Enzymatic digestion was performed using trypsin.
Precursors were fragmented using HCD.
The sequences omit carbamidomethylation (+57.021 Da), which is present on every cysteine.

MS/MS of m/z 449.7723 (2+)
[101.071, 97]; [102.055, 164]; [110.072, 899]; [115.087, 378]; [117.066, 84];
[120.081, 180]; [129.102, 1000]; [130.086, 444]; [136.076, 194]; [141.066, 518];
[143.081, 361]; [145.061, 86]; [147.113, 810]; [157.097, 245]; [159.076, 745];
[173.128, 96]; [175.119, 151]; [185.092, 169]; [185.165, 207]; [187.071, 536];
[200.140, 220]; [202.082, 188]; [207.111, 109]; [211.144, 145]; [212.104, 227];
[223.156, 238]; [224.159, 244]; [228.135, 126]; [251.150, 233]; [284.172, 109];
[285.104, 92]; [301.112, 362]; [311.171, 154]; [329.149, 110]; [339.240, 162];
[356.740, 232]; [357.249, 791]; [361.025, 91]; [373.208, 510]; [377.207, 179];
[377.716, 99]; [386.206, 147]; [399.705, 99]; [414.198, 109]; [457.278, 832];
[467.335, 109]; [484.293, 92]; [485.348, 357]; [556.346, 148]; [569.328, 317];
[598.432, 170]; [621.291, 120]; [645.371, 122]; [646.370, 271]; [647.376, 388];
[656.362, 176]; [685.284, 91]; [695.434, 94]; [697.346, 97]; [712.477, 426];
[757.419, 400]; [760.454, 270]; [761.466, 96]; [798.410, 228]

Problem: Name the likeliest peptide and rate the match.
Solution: GENIKPLK
Confidence in the match: near certain
Not ruled out: -

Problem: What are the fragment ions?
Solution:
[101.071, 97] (unassigned); [102.055, 164] (Imm-E); [110.072, 899] (unassigned); [115.087, 378] (unassigned); [117.066, 84] (unassigned);
[120.081, 180] (unassigned); [129.102, 1000] (y1-H2O); [130.086, 444] (y1-NH3); [136.076, 194] (unassigned); [141.066, 518] (unassigned);
[143.081, 361] (unassigned); [145.061, 86] (unassigned); [147.113, 810] (y1); [157.097, 245] (unassigned); [159.076, 745] (a2);
[173.128, 96] (unassigned); [175.119, 151] (unassigned); [185.092, 169] (unassigned); [185.165, 207] (unassigned); [187.071, 536] (b2);
[200.140, 220] (unassigned); [202.082, 188] (unassigned); [207.111, 109] (unassigned); [211.144, 145] (unassigned); [212.104, 227] (unassigned);
[223.156, 238] (unassigned); [224.159, 244] (unassigned); [228.135, 126] (unassigned); [251.150, 233] (unassigned); [284.172, 109] (unassigned);
[285.104, 92] (unassigned); [301.112, 362] (b3); [311.171, 154] (b6-H2O(2+)); [329.149, 110] (unassigned); [339.240, 162] (y3-H2O);
[356.740, 232] (y6(2+)); [357.249, 791] (y3); [361.025, 91] (unassigned); [373.208, 510] (unassigned); [377.207, 179] (unassigned);
[377.716, 99] (unassigned); [386.206, 147] (a4); [399.705, 99] (unassigned); [414.198, 109] (b4); [457.278, 832] (unassigned);
[467.335, 109] (y4-H2O); [484.293, 92] (unassigned); [485.348, 357] (y4); [556.346, 148] (unassigned); [569.328, 317] (unassigned);
[598.432, 170] (y5); [621.291, 120] (unassigned); [645.371, 122] (unassigned); [646.370, 271] (unassigned); [647.376, 388] (unassigned);
[656.362, 176] (unassigned); [685.284, 91] (unassigned); [695.434, 94] (y6-NH3); [697.346, 97] (unassigned); [712.477, 426] (y6);
[757.419, 400] (unassigned); [760.454, 270] (unassigned); [761.466, 96] (unassigned); [798.410, 228] (unassigned)